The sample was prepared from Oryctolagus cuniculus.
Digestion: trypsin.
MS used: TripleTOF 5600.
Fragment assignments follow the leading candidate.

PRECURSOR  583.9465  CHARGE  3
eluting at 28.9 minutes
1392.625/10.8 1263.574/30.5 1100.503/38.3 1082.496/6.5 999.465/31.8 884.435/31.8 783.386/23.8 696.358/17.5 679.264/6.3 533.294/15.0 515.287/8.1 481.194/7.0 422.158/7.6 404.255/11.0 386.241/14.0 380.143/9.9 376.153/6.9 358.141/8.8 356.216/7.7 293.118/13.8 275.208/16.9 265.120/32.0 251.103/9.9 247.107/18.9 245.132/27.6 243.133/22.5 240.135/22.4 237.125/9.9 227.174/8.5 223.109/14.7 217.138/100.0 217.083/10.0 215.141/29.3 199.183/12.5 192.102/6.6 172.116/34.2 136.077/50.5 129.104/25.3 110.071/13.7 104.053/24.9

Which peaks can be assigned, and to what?
* 275.208 = y2 +KK
* 404.255 = y3 +E
* 533.294 = y4 +E
* 696.358 = y5 +Y
* 783.386 = y6 +S
* 884.435 = y7 +T
* 999.465 = y8 +D
* 1100.503 = y9 +T
* 1263.574 = y10 +Y
* 1392.625 = y11 +E
* 245.132 = b2 +ML
* 129.104 = y1-H2O
* 386.241 = y3-H2O
* 515.287 = y4-H2O
* 1082.496 = y9-H2O
* 217.138 = a2
* 199.183 = internal-LL-CO
* 215.141 = internal-LE-CO
* 217.083 = internal-TD
* 223.109 = internal-SY-CO
* 227.174 = internal-LL
* 237.125 = internal-YT-CO
* 243.133 = internal-LE
* 247.107 = internal-YT-H2O
* 251.103 = internal-SY
* 265.120 = internal-YT
* 356.216 = internal-LLE
* 380.143 = internal-YTD
* 422.158 = internal-YEE
* 481.194 = internal-YTDT
* 104.053 = imm. M
* 136.077 = imm. Y

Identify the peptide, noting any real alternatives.
MLLEYTDTSYEEKK 0.99

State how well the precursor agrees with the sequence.
Compared with the calculated m/z (583.9466), the error amounts to -0.1 ppm.

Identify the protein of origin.
Glutathione S-transferase Mu 1 (P46409), residues 19 to 32 (not unique: other genes encoding it, 1).

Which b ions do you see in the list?
b2.

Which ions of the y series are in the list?
y2, y3, y4, y5, y6, y7, y8, y9, y10 and y11.